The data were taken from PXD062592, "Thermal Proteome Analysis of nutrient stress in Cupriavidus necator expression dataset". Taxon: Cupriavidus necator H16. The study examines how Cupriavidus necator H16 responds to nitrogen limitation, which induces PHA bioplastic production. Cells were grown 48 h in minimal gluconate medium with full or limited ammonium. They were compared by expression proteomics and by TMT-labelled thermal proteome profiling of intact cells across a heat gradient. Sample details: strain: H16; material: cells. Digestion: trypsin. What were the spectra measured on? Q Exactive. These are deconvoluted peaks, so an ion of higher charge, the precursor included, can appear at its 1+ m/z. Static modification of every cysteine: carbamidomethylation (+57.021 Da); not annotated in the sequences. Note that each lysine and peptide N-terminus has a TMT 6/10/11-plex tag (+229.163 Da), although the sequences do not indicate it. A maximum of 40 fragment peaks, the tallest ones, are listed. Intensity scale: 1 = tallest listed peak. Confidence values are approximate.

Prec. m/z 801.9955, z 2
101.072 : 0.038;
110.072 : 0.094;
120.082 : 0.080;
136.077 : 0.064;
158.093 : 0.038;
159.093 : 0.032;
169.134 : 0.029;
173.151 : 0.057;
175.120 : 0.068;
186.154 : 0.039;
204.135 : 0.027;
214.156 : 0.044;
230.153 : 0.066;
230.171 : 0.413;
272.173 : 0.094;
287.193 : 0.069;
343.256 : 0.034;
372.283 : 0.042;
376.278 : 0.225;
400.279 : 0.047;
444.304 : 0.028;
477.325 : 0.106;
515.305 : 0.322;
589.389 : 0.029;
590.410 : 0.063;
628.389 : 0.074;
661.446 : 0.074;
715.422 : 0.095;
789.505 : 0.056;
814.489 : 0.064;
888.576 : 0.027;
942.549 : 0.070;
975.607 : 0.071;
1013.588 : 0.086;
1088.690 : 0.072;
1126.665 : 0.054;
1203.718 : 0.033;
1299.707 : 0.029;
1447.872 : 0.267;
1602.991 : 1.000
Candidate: GIDISVQALTK - 99%
Molecular formula: C66[13C]8H129N15[15N]2O21 | Calculated mass: 1601.9758 Da | Precursor error: +0.4 ppm | Share of listed intensity explained: 73% | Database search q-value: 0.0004 | Organism: Cupriavidus necator | Neutral mass: 1601.976 Da
Peak labels:
376.28	y1
477.33	y2
590.41	y3
661.45	y4
789.51	y5
888.58	y6
975.61	y7
1088.69	y8
1203.72	y9
287.19	b1
400.28	b2
515.31	b3
628.39	b4
715.42	b5
814.49	b6
942.55	b7
1013.59	b8
1126.67	b9
372.28	a2
1602.99	prec
101.07	imm Q
230.17	tag ion